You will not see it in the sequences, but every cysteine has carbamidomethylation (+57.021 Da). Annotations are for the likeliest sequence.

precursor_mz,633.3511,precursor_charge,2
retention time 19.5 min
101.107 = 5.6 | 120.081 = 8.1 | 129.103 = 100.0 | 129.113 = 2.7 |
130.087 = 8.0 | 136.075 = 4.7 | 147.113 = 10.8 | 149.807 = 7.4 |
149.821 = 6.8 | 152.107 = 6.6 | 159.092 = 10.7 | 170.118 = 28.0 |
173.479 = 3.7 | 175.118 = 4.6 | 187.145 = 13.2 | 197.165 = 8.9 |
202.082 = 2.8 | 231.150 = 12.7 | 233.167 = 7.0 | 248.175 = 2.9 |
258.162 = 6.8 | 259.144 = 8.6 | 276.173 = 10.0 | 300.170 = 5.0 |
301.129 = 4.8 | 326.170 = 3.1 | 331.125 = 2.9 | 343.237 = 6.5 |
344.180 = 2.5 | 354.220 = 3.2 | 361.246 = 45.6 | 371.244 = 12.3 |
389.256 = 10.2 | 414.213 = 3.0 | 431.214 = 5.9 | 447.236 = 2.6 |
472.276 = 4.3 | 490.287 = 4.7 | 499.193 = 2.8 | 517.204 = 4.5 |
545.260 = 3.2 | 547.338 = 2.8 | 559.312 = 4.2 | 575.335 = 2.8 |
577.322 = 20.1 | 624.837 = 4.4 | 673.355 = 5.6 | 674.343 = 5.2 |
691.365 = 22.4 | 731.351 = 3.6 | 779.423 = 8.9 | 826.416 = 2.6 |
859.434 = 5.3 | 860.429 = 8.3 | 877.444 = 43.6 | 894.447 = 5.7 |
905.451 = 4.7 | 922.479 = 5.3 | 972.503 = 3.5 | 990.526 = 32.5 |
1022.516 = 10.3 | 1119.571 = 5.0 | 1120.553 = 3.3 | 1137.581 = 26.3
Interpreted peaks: 147.113 = y1 | 361.246 = y2 | 490.287 = y3 | 577.322 = y4 | 691.365 = y5 | 877.444 = y6 | 990.526 = y7 | 276.173 = b2 | 389.256 = b3 | 575.335 = b4 | 905.451 = b7 | 1119.571 = b8 | 129.103 = y1-H2O | 130.087 = y1-NH3 | 343.237 = y2-H2O | 472.276 = y3-H2O | 559.312 = y4-H2O | 673.355 = y5-H2O | 674.343 = y5-NH3 | 859.434 = y6-H2O | 860.429 = y6-NH3 | 258.162 = b2-H2O | 259.144 = b2-NH3 | 371.244 = b3-H2O | 101.107 = a1 | 248.175 = a2 | 547.338 = a4 | 624.837 = p-NH3++ | 202.082 = internal-NS | 300.170 = internal-IW | 301.129 = internal-WN | 326.170 = internal-EK[hydroxyisobutyryl]-H2O | 331.125 = internal-NSE | 344.180 = internal-EK[hydroxyisobutyryl] | 414.213 = internal-IWN | 431.214 = internal-SEK[hydroxyisobutyryl] | 517.204 = internal-WNSE | 545.260 = internal-NSEK[hydroxyisobutyryl] | 120.081 = F immonium | 159.092 = W immonium
Sequence: KFIWNSEK[hydroxyisobutyryl]K (90%)
Modifications: hydroxyisobutyrylation on K8
Monoisotopic mass: 1264.6816 Da
Precursor error: +4.8 ppm
Taxon: Mus musculus
Residues whose order the peaks leave open: K1-F2

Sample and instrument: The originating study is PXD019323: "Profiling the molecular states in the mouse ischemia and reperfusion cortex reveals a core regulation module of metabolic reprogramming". Source species: Mus musculus. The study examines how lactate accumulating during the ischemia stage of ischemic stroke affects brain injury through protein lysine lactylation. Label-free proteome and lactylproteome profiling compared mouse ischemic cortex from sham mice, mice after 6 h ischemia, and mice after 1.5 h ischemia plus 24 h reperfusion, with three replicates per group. The protein sample was treated with trypsin for digestion. These are HCD spectra acquired on Q Exactive Plus.